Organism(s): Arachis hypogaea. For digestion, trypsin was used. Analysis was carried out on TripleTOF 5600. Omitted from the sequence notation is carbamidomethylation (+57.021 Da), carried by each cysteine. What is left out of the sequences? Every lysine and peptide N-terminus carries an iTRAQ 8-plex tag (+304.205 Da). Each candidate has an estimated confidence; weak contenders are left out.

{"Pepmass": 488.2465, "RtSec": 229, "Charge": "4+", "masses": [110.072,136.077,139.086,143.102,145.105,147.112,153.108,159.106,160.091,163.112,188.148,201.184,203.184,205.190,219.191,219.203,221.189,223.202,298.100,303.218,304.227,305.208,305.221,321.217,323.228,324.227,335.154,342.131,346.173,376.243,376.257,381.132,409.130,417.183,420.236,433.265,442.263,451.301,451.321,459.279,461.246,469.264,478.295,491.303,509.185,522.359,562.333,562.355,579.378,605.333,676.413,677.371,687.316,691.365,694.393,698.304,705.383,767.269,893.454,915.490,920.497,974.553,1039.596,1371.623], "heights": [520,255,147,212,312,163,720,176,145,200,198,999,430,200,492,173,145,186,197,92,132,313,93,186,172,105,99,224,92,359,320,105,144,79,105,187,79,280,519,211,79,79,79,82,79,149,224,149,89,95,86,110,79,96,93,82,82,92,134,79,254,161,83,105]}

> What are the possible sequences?
1. ATQQCHPEDQK (0.99)

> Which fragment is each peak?
y1 451.321
y2 579.378
y3 694.393
y5 920.497
b1 376.243
b5 893.454
b9 1371.623
y2-NH3 562.355
y3-NH3 677.371
b2-H2O 459.279
internal PED 342.131
immonium H 110.072